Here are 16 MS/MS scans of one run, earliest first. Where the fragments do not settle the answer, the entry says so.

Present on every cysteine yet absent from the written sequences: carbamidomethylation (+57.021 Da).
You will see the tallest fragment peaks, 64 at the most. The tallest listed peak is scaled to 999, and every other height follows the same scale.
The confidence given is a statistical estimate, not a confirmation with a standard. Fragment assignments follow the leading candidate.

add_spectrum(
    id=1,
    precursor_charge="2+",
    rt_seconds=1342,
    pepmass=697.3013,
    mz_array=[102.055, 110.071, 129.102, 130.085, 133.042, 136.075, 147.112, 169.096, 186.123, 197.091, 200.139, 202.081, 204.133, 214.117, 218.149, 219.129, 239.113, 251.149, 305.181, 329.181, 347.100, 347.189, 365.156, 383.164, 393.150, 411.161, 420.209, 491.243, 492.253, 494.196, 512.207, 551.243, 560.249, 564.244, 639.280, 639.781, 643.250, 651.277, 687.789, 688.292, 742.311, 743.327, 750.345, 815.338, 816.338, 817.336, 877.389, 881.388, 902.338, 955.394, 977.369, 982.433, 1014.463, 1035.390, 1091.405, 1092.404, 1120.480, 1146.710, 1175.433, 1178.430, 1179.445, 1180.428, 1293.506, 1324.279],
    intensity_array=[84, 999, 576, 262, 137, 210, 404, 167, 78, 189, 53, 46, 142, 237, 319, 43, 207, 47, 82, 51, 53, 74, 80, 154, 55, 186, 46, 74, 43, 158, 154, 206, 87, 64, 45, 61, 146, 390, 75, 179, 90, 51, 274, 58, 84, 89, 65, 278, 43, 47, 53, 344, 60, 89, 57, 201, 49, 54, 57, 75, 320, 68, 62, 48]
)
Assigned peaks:
147.11 y1 +K
218.15 y2 +A
347.19 y3 +E
564.24 y5 +GC
651.28 y6 +S
750.35 y7 +V
881.39 y8 +M
982.43 y9 +T
560.25 y10 2+ +H
639.28 y12 2+ +GT
411.16 b4
512.21 b5 +T
643.25 b6 +M
742.31 b7 +V
1175.43 b11
129.10 y1-H2O
130.09 y1-NH3
200.14 y2-H2O
329.18 y3-H2O
551.24 y10-H2O 2+
393.15 b4-H2O
494.20 b5-H2O
383.16 a4
687.79 prec-H2O 2+
688.29 prec-NH3 2+
239.11 int. TH
347.10 int. GCE
102.06 Imm-E
110.07 Imm-H
133.04 Imm-C(cam)
639.78 y12 2+ M+1
Peptide matches:
1. DGTHTMVSGCEAK via the M+1 peak: 0.99
Mods: only the fixed ones | Molecular formula: C54H89N17O22S2 | Organism: Mytilus edulis | Order not shown by the fragments: G2-T3, G9-C10

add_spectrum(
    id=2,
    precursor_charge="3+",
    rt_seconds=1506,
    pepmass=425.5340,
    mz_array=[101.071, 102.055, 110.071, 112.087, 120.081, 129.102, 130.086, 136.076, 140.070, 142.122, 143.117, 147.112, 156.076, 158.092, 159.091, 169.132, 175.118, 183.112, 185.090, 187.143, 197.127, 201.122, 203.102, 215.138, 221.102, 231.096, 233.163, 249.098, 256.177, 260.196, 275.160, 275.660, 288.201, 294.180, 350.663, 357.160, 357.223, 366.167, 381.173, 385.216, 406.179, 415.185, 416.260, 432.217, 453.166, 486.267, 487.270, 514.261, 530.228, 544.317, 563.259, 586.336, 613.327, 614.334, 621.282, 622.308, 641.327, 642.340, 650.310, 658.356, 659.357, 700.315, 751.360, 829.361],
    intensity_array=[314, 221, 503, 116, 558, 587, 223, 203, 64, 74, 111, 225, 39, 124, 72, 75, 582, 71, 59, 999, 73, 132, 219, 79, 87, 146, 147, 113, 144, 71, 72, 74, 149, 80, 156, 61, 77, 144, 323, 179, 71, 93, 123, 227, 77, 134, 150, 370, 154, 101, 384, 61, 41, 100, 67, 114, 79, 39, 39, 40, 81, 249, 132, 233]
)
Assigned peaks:
175.12 y1 +R
432.22 y3 +QE
563.26 y4 +M
700.32 y5 +H
350.66 y5 2+
829.36 y6 +E
415.19 y6 2+
530.23 y8 2+ +TE
215.14 b2 +TL
158.09 y1-NH3
406.18 y6-H2O 2+
197.13 b2-H2O
187.14 a2
101.07 Imm-Q
102.06 Imm-E
110.07 Imm-H
112.09 Imm-R-NH3
Peptide matches:
1. TLTEEHMQER via the M+1 peak: 0.99
Mods: none | Molecular formula: C51H84N16O20S | Organism: Mytilus edulis | Order not shown by the fragments: T1-L2, T3-E4, Q8-E9

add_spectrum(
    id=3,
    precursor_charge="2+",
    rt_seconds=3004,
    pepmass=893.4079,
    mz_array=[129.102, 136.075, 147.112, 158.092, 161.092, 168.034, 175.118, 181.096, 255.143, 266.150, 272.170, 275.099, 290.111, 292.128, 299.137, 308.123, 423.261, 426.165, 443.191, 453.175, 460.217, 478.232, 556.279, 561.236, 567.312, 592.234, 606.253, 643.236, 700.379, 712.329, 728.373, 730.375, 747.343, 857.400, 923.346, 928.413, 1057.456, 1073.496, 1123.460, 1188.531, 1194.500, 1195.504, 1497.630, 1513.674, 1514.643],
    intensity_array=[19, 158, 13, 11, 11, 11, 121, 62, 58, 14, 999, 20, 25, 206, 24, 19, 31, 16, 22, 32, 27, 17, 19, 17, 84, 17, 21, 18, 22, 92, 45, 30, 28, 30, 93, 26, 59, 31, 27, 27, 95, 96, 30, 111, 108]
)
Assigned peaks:
175.12 y1 +R
272.17 y2 +P
712.33 y6
928.41 y8 +TD
1057.46 y9 +E
1194.50 y10 +H
747.34 y13 2+ +VSI
292.13 b2 +YQ
478.23 b4 +VS
728.37 b6 +IH
857.40 b7 +E
1073.50 b9 +TD
1513.67 b13
158.09 y1-NH3
255.14 y2-NH3
275.10 b2-NH3
460.22 b4-H2O
700.38 a6
136.08 Imm-Y
1195.50 y10 M+1
Peptide matches:
1. YQVSIHETDNPNDPR via the M+1 peak: 0.90
Mods: none | Molecular formula: C75H113N23O28 | Order not shown by the fragments: Y1-Q2, V3-S4, T8-D9, N10-D13

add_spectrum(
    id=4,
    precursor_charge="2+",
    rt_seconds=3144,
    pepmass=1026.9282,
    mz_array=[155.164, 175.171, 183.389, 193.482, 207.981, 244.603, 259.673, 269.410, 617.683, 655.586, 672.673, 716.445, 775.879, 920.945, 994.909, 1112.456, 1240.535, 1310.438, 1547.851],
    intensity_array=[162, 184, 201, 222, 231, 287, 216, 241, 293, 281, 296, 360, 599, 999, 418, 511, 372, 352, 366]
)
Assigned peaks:
1112.46 y9
1240.54 y10 +K
Peptide matches:
1. EDVTGM(ox)YKYEEGSNEER via the M+1 peak: 0.60

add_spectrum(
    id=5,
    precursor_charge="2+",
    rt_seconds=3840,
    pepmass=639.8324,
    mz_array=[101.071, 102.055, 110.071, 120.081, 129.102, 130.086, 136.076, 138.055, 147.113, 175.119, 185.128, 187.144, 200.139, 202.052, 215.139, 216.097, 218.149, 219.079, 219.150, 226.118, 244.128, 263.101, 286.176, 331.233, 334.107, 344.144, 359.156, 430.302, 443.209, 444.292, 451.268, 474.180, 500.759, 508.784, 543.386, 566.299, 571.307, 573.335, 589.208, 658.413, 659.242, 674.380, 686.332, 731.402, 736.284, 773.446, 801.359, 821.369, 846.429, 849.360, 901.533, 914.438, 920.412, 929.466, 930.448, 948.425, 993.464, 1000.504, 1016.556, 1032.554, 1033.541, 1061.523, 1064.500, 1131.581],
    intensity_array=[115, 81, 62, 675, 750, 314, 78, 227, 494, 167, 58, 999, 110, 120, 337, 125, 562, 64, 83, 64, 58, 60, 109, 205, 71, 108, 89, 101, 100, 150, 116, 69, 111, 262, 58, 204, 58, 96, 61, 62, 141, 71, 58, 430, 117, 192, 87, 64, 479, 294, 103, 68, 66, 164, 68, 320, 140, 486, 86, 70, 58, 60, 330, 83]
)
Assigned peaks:
147.11 y1 +K
218.15 y2 +A
331.23 y3 +I
430.30 y4 +V
543.39 y5 +I
658.41 y6 +D
773.45 y7 +D
901.53 y8 +K
451.27 y8 2+
1016.56 y9 +D
508.78 y9 2+
1131.58 y10 +N(deam)
566.30 y10 2+
263.10 b2 +FN(deam)
736.28 b6
849.36 b7 +I
948.43 b8 +V
1061.52 b9 +I
129.10 y1-H2O
130.09 y1-NH3
200.14 y2-H2O
821.37 a7
344.14 int. DDI
359.16 int. N(deam)DK
443.21 int. DDIV
474.18 int. N(deam)DKD
120.08 Imm-F
Peptide matches:
1. FN(deam)DKDDIVIAK: 0.99
Mods: deamidation on N2 | Molecular formula: C57H91N13O20 | Precursor mass error: -0.1 ppm | Organism: Mytilus edulis | Order not shown by the fragments: none

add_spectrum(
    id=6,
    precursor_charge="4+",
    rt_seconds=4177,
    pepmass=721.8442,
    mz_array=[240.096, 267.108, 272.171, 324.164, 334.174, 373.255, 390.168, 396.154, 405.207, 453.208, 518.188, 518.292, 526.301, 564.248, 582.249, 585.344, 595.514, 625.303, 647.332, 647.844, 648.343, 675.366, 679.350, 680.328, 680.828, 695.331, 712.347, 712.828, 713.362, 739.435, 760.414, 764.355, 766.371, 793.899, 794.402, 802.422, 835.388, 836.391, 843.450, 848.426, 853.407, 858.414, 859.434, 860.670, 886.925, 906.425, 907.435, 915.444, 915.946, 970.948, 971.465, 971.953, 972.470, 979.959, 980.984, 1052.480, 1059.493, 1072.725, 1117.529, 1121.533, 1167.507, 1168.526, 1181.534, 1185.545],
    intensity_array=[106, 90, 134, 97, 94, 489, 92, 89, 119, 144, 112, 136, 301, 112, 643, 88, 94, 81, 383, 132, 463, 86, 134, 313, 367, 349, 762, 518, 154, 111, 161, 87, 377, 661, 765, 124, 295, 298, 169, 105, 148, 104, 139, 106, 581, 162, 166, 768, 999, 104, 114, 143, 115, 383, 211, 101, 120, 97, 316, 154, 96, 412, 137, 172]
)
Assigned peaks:
373.26 y3 +VVR
526.30 y9 2+
647.84 y11 2+ +NE
793.90 y13 2+ +YE
858.41 y14 2+ +E
886.93 y15 2+ +G
915.44 y16 2+ +G
979.96 y17 2+ +E
324.16 b3 +SVH
453.21 b4 +E
582.25 b5 +E
695.33 b6 +I
766.37 b7 +A
853.41 b8 +S
1167.51 b12
970.95 y17-H2O 2+
564.25 b5-H2O
835.39 b8-H2O
906.43 b9-H2O
679.35 int. PVRNPD
648.34 y11 2+ M+1
794.40 y13 2+ M+1
836.39 b8-H2O M+1
907.44 b9-H2O M+1
915.95 y16 2+ M+1
Peptide matches:
1. SVHEEIASAEGGEYENEPVRNPDVVR via the M+2 peak: 0.99
Mods: none | Molecular formula: C121H188N36O46 | Organism: Mytilus edulis | Order not shown by the fragments: S1-H3, Y14-E15, N16-E17, P18-D23, V24-R26

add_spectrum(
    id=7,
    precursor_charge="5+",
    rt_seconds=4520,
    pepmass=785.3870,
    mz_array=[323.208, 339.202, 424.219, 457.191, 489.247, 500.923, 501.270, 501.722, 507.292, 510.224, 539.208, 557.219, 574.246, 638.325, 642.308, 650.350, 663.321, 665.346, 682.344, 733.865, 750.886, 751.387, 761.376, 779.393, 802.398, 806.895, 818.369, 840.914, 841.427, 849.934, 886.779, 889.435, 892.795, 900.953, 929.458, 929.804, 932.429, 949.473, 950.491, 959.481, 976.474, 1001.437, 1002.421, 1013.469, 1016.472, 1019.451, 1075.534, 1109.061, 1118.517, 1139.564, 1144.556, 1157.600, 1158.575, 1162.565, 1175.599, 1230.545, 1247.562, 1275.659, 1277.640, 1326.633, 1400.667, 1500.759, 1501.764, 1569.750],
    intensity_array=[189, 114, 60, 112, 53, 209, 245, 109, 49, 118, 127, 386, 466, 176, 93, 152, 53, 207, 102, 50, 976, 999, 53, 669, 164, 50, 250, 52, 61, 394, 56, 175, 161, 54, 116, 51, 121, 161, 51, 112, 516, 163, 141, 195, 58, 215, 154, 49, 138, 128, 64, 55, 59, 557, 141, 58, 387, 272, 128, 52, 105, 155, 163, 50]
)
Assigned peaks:
665.35 y7
802.40 y8 +H
889.44 y9 +S
976.47 y10 +S
1075.53 y11 +V
1162.57 y12 +S
1275.66 y13 +I
638.33 y13 2+
1500.76 y15 +PQ
750.89 y15 2+
500.92 y15 3+
849.93 y17 2+ +PT
574.25 b5
818.37 b7 +PF
1019.45 b9 +NS
510.22 b9 2+
1118.52 b10 +V
1247.56 b11 +E
1569.75 b14 +PPK
1013.47 b18 2+
1144.56 b32 3+
841.43 y17-NH3 2+
557.22 b5-NH3
1001.44 b9-H2O
1002.42 b9-NH3
1230.55 b11-NH3
323.21 int. PPK
339.20 int. PQI
424.22 int. PTPQ
457.19 int. PTEE
650.35 int. PPKPTE
682.34 int. PKPTEE
751.39 y15 2+ M+1
1501.76 y15 M+1
Peptide matches:
1. KDESNPFNSVEPPKPTEEPTPTPQISVSSHSSSSAVK via the M+1 peak: 0.99
Mods: none | Molecular formula: C168H265N45O63 | Organism: Mytilus edulis | Order not shown by the fragments: K1-N5, P6-F7, N8-S9, P12-K14, P15-E18, P19-T20, P21-T22, P23-Q24, S33-K37

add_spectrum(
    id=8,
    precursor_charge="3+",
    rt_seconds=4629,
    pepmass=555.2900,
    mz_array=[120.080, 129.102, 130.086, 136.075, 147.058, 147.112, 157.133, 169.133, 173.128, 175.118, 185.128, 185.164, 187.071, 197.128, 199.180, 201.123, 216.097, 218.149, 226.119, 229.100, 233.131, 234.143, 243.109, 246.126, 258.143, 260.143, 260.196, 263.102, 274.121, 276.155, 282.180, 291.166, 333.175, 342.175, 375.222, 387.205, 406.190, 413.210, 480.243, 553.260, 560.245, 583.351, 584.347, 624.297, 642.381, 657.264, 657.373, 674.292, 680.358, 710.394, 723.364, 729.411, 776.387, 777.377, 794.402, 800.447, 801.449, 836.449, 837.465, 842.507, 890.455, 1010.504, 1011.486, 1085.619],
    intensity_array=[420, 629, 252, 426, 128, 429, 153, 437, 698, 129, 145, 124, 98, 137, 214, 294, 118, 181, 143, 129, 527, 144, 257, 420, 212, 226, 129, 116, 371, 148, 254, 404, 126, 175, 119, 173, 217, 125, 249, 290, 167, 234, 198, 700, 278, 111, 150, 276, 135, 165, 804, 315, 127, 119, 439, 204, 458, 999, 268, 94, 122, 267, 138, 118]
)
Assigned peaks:
147.11 y1 +K
276.16 y2 +E
375.22 y3 +V
642.38 y6 +PGL
729.41 y7 +S
1085.62 y10 +DKL
185.13 b2 +IA
129.10 y1-H2O
130.09 y1-NH3
258.14 y2-H2O
157.13 a2
136.08 Imm-Y
Peptide matches:
1. IADDYDKLSPGLVEK via the M+1 peak: 0.98
Mods: none | Molecular formula: C74H119N17O26 | Organism: Mytilus edulis | Order not shown by the fragments: I1-A2, D3-Y5, D6-L8, P10-L12

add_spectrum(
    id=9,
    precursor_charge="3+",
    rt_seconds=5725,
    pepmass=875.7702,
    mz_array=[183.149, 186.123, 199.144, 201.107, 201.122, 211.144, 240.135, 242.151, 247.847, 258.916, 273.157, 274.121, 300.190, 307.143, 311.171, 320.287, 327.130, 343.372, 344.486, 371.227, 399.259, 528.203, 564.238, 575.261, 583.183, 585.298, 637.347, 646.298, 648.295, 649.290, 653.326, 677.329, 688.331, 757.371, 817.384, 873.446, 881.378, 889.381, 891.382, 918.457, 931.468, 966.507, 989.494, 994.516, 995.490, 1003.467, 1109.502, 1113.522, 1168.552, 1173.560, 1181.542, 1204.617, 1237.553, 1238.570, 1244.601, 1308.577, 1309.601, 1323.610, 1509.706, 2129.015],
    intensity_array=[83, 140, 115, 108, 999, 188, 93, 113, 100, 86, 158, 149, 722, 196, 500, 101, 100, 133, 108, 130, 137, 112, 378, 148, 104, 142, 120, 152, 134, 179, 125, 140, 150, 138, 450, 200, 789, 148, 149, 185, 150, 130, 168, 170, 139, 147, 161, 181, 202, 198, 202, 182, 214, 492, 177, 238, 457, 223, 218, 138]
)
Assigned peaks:
307.14 y2 +CK
564.24 y4 +EQ
677.33 y5 +L
881.38 y7 +GM(ox)
1109.50 y9 +DI
1237.55 y11 +GA
1308.58 y12 +A
1113.52 y21 2+
201.12 b2 +SI
300.19 b3 +V
399.26 b4 +V
817.38 y7-CH4SO
1173.56 y11-CH4SO
646.30 y12-NH3 2+
242.15 int. IAG
273.16 int. SGK
575.26 int. PGCFI
Peptide matches:
1. SIVVASGKPGCFIAGADIGM(ox)LEQCK via the M+1 peak: 0.90
Mods: oxidation on M20 | Molecular formula: C112H186N30O36S3 | Organism: Mytilus edulis | Order not shown by the fragments: S1-I2, A5-I13, G15-A16, D17-I18, G19-M20, E22-Q23, C24-K25

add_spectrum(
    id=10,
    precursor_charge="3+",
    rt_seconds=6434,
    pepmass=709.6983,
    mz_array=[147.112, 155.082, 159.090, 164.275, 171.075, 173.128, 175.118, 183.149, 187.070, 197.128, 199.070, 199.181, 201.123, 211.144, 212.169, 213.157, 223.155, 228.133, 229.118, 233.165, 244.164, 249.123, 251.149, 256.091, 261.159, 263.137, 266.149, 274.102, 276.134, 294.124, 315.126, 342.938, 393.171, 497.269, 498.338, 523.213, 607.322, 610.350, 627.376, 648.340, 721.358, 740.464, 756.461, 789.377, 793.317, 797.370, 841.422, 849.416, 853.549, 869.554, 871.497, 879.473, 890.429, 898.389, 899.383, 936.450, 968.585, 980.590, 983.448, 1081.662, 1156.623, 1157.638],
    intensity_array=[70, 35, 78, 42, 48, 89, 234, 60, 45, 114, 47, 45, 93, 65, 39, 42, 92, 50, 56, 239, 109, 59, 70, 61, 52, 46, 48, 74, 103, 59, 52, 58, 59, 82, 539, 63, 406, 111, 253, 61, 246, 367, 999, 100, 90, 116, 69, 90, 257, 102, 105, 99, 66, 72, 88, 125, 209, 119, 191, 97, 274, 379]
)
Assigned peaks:
175.12 y1 +R
498.34 y4 +PII
627.38 y5 +E
740.46 y6 +L
853.55 y7 +I
968.59 y8 +D
1081.66 y9 +L
251.15 b2 +HL
898.39 b8
523.21 b9 2+ +M(ox)
610.35 y5-NH3
223.16 a2
Peptide matches:
1. HLSESTENM(ox)LDILEPIIR via the M+1 peak: 0.99
Mods: oxidation on M9 | Molecular formula: C91H152N24O32S | Organism: Mytilus edulis | Order not shown by the fragments: H1-L2, S3-N8, P15-I17

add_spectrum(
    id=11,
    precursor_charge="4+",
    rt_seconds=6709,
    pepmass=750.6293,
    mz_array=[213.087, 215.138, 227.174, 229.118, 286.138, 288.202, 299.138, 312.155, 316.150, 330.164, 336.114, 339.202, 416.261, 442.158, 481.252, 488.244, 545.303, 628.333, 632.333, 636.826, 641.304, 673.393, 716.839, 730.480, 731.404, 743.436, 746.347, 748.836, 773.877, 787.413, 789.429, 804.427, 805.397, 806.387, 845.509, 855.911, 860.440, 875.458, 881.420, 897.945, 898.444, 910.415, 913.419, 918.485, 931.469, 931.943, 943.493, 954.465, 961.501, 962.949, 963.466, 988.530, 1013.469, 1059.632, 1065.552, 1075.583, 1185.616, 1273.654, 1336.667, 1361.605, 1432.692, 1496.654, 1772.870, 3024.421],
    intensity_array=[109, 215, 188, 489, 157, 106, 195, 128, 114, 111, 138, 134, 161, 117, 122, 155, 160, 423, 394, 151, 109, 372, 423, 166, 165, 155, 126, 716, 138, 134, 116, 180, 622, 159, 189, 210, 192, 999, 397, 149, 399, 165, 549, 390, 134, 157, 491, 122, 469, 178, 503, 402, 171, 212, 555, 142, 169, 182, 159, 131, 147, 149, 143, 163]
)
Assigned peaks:
288.20 y2 +LR
416.26 y3 +Q
545.30 y4 +E
673.39 y5 +K
875.46 y7 +SD
988.53 y8 +I
1336.67 y11 +SNM(ox)
1496.65 y12 +C
748.84 y12 2+
805.40 y13 2+ +L
855.91 y14 2+ +T
913.42 y15 2+ +D
962.95 y16 2+ +V
881.42 y22 3+
632.33 b5
731.40 b6 +V
860.44 b7 +E
961.50 b8 +T
481.25 b8 2+
1185.62 y10-CH4SO
716.84 y12-CH4SO 2+
339.20 b3-H2O
943.49 b8-H2O
215.14 int. TI
229.12 int. VE
312.16 int. VET-H2O
316.15 int. VDT
330.16 int. VET
Peptide matches:
1. VKEFQVETIVDTLCSNM(ox)ISDKEQLR via the M+1 peak: 0.99
Mods: oxidation on M17 | Molecular formula: C127H212N34O45S2 | Organism: Mytilus edulis | Order not shown by the fragments: V1-E3, F4-Q5, S15-M17, S19-D20, L24-R25

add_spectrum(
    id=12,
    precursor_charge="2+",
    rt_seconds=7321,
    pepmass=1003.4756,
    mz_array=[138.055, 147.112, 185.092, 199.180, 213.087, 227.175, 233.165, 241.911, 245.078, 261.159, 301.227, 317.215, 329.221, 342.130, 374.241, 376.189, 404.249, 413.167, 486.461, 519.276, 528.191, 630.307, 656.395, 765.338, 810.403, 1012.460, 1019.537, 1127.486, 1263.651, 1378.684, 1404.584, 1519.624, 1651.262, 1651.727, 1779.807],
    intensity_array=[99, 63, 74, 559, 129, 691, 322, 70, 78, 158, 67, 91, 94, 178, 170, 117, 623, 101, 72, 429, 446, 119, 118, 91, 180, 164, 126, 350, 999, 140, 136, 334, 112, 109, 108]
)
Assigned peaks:
147.11 y1 +K
317.22 y3 +GL
404.25 y4 +S
519.28 y5 +N(deam)
810.40 y7 +YQ
1012.46 y9 +SD
1127.49 y10 +D
1404.58 y12 +NY
1519.62 y13 +D
227.18 b2 +LI
374.24 b3 +F
630.31 y6-NH3
199.18 a2
233.17 int. IF-CO
261.16 int. IF
376.19 int. FID
Peptide matches:
1. LIFIDNYDSDYQN(deam)SGLK: 0.50
2. IIFIDNYDSDYQN(deam)SGLK: 0.50

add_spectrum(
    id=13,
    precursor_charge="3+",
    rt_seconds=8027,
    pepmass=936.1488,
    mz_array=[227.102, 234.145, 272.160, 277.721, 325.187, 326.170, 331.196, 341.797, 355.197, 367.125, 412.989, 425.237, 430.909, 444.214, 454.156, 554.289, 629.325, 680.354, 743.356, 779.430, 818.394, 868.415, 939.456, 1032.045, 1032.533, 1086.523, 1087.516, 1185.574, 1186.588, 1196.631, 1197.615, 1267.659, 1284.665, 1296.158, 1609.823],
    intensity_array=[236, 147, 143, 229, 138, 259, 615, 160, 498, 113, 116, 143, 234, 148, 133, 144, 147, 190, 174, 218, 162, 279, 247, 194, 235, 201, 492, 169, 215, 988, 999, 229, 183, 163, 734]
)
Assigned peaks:
234.15 y2 +SK
331.20 y3 +P
868.42 y7
939.46 y8 +A
1086.52 y9 +F
1284.67 y11 +VV
1609.82 y14 +PEV
1032.05 y18 2+
1267.66 y22 2+
272.16 b3 +TGL
743.36 b7
227.10 int. PE
326.17 int. VPE
355.20 int. PEK
425.24 int. PEVV
Peptide matches:
1. TGLEDNIVPEKPEVVVFATYWSPSK via the M+1 peak: 0.90
Mods: none | Molecular formula: C130H197N29O40 | Organism: Mytilus edulis | Order not shown by the fragments: T1-L3, E4-I7, V8-K11, P12-V14, T19-S22, S24-K25

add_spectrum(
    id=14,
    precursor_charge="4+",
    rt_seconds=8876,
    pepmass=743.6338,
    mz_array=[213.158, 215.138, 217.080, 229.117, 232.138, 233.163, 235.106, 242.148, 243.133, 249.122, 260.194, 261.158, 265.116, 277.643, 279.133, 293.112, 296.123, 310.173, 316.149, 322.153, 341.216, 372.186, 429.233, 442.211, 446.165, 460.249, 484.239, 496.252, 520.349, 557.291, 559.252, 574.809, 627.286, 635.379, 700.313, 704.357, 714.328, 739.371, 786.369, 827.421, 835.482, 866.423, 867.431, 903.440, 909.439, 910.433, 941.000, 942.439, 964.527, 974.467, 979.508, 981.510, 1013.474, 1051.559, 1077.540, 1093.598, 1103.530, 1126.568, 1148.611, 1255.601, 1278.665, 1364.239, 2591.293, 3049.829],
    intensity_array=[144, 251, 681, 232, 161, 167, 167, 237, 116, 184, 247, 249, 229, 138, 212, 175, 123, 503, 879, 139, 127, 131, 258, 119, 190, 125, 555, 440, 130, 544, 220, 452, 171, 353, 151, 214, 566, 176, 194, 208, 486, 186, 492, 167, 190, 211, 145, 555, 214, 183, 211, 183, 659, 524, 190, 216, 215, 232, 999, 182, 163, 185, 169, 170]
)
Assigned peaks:
260.19 y2 +LK
520.35 y4 +FL
635.38 y5 +D
835.48 y7 +SI
964.53 y8 +E
1051.56 y9 +S
1148.61 y10 +P
574.81 y10 2+
217.08 b2 +TD
316.15 b3 +V
429.23 b4 +L
557.29 b5 +Q
704.36 b6 +F
341.22 int. VLQ
460.25 int. QFLA
Peptide matches:
1. TDVLQFLAESM(ox)AEKLEPSESIDFLLK via the M+2 peak: 0.90
Mods: oxidation on M11 | Molecular formula: C133H213N29O45S | Order not shown by the fragments: T1-D2, L7-E16, S20-I21, F23-L24, L25-K26

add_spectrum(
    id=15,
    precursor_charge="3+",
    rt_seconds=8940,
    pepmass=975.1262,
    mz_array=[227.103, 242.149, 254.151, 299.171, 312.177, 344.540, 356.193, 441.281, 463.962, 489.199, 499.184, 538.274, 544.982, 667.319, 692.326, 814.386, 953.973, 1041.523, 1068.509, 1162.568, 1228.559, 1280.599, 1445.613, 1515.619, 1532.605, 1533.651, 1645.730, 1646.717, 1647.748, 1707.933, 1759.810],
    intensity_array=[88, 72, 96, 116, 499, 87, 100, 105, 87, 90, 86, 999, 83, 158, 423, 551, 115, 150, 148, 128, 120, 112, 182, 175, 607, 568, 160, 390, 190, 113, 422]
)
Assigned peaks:
312.18 y2 +HR
538.27 y4 +PE
667.32 y5 +E
814.39 y6 +F
1041.52 y8 +NL
1445.61 y11 +DEC
1645.73 y13 +LS
299.17 b3 +GQL
356.19 b4 +G
1515.62 y12-NH3
227.10 int. EP
242.15 int. QL
Peptide matches:
1. GQLGIDGFTQ(deam)FLLSDECNLFEPEHR: 0.25
2. GQLGIDGFTQFLLSDECNLFEPEHR via the M+1 peak: 0.15
3. GQLGIDGFTQFLLSDECN(deam)LFEPEHR: 0.05

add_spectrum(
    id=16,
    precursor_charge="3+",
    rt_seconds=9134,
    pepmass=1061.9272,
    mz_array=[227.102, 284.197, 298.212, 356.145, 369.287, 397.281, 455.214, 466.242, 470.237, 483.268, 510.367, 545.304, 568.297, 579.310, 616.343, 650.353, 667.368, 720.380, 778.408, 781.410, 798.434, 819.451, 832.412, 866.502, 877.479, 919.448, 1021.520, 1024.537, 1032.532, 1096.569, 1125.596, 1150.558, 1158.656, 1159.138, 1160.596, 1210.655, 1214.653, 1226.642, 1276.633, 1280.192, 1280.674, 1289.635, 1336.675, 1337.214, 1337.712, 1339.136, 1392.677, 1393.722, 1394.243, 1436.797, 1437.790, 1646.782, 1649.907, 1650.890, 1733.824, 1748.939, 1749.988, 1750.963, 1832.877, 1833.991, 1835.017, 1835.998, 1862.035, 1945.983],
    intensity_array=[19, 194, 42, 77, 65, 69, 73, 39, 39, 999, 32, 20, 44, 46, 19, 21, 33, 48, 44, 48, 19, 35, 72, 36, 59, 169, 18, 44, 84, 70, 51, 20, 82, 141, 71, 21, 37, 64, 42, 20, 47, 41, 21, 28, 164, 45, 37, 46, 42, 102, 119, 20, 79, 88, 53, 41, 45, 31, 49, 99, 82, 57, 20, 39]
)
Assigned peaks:
483.27 y4
1096.57 y10
1280.67 y12 +AL
1337.71 y13 +G
1436.80 y14 +V
1650.89 y16 +N(deam)V
1159.14 y22 2+
1280.19 y24 2+ +NQ
1337.21 y25 2+ +N
1393.72 y26 2+ +L
284.20 b3 +LVA
397.28 b4 +L
510.37 b5 +L
866.50 b8 +NNQ
466.24 y4-NH3
1214.65 y23-NH3 2+
369.29 a4
227.10 int. PE
298.21 int. ALL
356.15 int. PEE
455.21 int. PEEV
470.24 int. LNNQ
568.30 int. PEEVL
667.37 int. PEEVLV
1437.79 y14 M+1
Peptide matches:
1. LVALLNNQPEEVLVN(deam)VVGALGELAKDPPNR via the M+1 peak: 0.50
2. LVALLNNQPEEVLVNVVGALGELAKDPPNR via the M+2 peak: 0.35
Organism: Mytilus edulis

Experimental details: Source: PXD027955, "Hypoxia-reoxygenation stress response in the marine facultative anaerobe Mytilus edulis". This sample is of Mytilus edulis origin. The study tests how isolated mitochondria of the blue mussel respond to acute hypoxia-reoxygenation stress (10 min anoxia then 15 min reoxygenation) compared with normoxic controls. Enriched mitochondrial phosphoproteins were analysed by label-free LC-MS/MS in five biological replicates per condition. Recorded for this sample: material: digestive gland mitochondria; extract: phosphoprotein enrichment; treatment: normoxic control. Protein digestion was performed with trypsin. Data were collected on Q Exactive.